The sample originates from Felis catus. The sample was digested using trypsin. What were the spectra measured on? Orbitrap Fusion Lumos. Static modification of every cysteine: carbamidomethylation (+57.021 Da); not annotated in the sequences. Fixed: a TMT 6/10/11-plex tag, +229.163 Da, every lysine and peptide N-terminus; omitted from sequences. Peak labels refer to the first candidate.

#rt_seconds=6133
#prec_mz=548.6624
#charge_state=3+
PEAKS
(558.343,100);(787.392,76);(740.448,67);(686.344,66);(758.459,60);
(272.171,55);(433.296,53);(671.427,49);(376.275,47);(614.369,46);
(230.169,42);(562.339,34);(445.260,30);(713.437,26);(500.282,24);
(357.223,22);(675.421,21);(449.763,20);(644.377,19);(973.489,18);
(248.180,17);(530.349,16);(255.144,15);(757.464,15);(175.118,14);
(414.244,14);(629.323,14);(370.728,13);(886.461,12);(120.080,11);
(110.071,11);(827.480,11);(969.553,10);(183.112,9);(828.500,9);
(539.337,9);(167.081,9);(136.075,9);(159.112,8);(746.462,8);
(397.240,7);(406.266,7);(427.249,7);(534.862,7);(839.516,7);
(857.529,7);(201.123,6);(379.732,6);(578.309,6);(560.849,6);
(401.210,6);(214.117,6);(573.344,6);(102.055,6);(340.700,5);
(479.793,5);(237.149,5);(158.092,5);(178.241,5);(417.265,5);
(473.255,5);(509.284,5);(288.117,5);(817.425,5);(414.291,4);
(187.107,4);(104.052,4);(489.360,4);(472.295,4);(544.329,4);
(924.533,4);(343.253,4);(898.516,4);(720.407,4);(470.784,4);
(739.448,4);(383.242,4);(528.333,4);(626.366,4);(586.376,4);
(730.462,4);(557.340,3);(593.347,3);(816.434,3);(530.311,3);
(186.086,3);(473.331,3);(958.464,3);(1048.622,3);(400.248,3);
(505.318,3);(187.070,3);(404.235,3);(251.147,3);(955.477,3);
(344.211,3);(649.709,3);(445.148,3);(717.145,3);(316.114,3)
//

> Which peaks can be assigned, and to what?
ion	m/z
y1	376.275
y2	433.296
y3	562.339
y4	675.421
y5	746.462
b2	404.235
b4	614.369
b5	713.437
b6	827.480
b7	898.516
b8	969.553
y3-H2O	544.329
y6-H2O^2	400.248
a4	586.376
Imm-E	102.055
whole tag	230.169

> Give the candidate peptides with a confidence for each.
SSPLVNAALEGK (99%)

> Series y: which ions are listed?
y1, y2, y3, y4 and y5.

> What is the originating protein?
VWFA domain-containing protein (VWA8, A0ABI7Y807), residues 498 to 509.

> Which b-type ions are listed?
b2, b4, b5, b6, b7 and b8.